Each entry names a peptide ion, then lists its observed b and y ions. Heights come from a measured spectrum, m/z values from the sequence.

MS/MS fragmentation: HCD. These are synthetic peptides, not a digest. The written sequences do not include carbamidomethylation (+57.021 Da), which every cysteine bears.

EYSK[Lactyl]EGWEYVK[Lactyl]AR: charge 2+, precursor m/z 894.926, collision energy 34
<pre>
    pic 175.119 / 696 "y1"
    pic 293.113 / 147 "b2"
    pic 446.272 / 198 "y3"
    pic 708.404 / 541 "y5"
    pic 837.446 / 318 "y6"
    pic 1023.526 / 360 "y7"
    pic 1080.547 / 1000 "y8"
    pic 1209.590 / 714 "y9"
    pic 1496.738 / 237 "y11"
</pre>

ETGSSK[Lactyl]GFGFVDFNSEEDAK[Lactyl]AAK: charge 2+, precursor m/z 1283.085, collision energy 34
<pre>
    pic 147.113 / 458 "y1"
    pic 218.150 / 605 "y2"
    pic 289.187 / 773 "y3"
    pic 489.303 / 1000 "y4"
    pic 560.340 / 865 "y5"
    pic 719.321 / 310 "b7"
    pic 804.410 / 399 "y7"
    pic 1020.484 / 461 "y9"
    pic 1134.527 / 370 "y10"
    pic 1284.574 / 422 "b12"
    pic 1396.623 / 569 "y12"
    pic 1495.691 / 481 "y13"
</pre>

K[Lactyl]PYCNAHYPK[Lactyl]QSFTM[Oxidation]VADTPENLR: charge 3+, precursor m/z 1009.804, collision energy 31
<pre>
    pic 175.119 / 1000 "y1"
    pic 288.203 / 301 "y2"
    pic 298.176 / 319 "b2"
    pic 402.246 / 102 "y3"
    pic 461.239 / 101 "b3"
    pic 621.270 / 23 "b4"
    pic 628.341 / 760 "y5"
    pic 705.340 / 164 "y12++"
    pic 729.389 / 687 "y6"
    pic 844.416 / 578 "y7"
    pic 915.453 / 864 "y8"
    pic 961.470 / 413 "y16++"
    pic 1014.521 / 285 "y9"
    pic 1043.001 / 194 "y17++"
    pic 1111.531 / 22 "y18++"
    pic 1150.012 / 69 "b18++"
    pic 1161.557 / 183 "y10"
    pic 1249.062 / 78 "b20++"
    pic 1262.604 / 159 "y11"
    pic 1414.144 / 79 "y23++"
    pic 1496.705 / 110 "y13"
    pic 1624.764 / 85 "y14"
    pic 1921.932 / 22 "y16"
</pre>

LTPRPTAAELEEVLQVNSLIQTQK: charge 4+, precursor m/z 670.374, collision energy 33
<pre>
    pic 147.113 / 321 "y1"
    pic 215.139 / 774 "b2"
    pic 275.171 / 127 "y2"
    pic 369.219 / 58 "b7++"
    pic 376.219 / 429 "y3"
    pic 404.737 / 103 "b8++"
    pic 469.259 / 226 "b9++"
    pic 504.278 / 443 "y4"
    pic 525.801 / 197 "b10++"
    pic 590.322 / 248 "b11++"
    pic 617.362 / 756 "y5"
    pic 654.843 / 494 "b12++"
    pic 704.378 / 135 "b13++"
    pic 730.446 / 338 "y6"
    pic 737.430 / 138 "b7"
    pic 750.425 / 79 "y13++"
    pic 808.468 / 206 "b8"
    pic 817.478 / 603 "y7"
    pic 931.505 / 996 "b17++"
    pic 931.521 / 996 "y8"
    pic 937.510 / 1000 "b9"
    pic 1030.589 / 632 "y9"
    pic 1050.594 / 288 "b10"
    pic 1158.648 / 205 "y10"
    pic 1179.637 / 154 "b11"
    pic 1271.732 / 149 "y11"
    pic 1308.679 / 372 "b12"
    pic 1407.748 / 147 "b13"
    pic 1520.832 / 78 "b14"
</pre>

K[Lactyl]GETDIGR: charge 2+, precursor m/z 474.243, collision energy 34
<pre>
    pic 175.119 / 1000 "y1"
    pic 232.140 / 138 "y2"
    pic 258.145 / 334 "b2"
    pic 345.224 / 850 "y3"
    pic 387.187 / 174 "b3"
    pic 460.251 / 117 "y4"
    pic 488.235 / 35 "b4"
    pic 561.299 / 314 "y5"
    pic 603.262 / 35 "b5"
    pic 690.342 / 269 "y6"
    pic 747.363 / 682 "y7"
</pre>

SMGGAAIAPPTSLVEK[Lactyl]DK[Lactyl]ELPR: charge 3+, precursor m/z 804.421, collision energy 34
<pre>
    pic 175.119 / 593 "y1"
    pic 219.080 / 70 "b2"
    pic 272.172 / 1000 "y2"
    pic 385.256 / 210 "y3"
    pic 475.197 / 105 "b6"
    pic 514.298 / 231 "y4"
    pic 588.281 / 89 "b7"
    pic 659.318 / 197 "b8"
    pic 714.414 / 260 "y5"
    pic 829.441 / 483 "y6"
    pic 876.973 / 688 "y14++"
    pic 949.482 / 98 "b18++"
    pic 1029.557 / 292 "y7"
    pic 1158.600 / 658 "y8"
    pic 1257.668 / 384 "y9"
    pic 1457.785 / 118 "y11"
    pic 1655.885 / 189 "y13"
</pre>